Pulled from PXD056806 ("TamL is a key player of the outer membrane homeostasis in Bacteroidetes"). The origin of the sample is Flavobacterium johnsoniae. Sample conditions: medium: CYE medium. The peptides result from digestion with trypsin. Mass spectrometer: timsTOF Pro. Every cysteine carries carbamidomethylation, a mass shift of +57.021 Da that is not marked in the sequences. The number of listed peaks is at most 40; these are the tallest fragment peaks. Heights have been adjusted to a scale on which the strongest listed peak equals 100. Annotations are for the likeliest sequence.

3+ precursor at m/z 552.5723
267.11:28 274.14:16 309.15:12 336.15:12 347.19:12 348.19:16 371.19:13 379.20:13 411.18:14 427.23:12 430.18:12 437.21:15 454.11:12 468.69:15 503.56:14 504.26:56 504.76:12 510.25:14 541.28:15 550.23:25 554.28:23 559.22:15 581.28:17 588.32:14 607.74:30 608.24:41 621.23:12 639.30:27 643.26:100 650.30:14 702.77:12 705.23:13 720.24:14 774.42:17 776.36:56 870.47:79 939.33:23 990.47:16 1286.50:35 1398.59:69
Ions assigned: 347.19 y3 +EAK, 510.25 y4 +Y, 639.30 y5 +E, 776.36 y6 +H, 468.69 y7++ +C, 550.23 y8++ +Y, 607.74 y9++ +D, 643.26 y10++ +A, 1398.59 y11 +I, 371.19 b3 +EQI, 559.22 internal HEYE, 608.24 y9++ isotope
Peptide: EQIADYCHEYEAK [99%]
Modifications: only the fixed ones
Molecular formula: C71H102N18O26S
Calculated mass: 1654.6933 Da
Mass error: +1.0 ppm
Intensity explained: 43%
Bond coverage: 9 of 12
Measured neutral mass: 1654.695 Da
Residues the ladder does not order: E1-Q2, E11-K13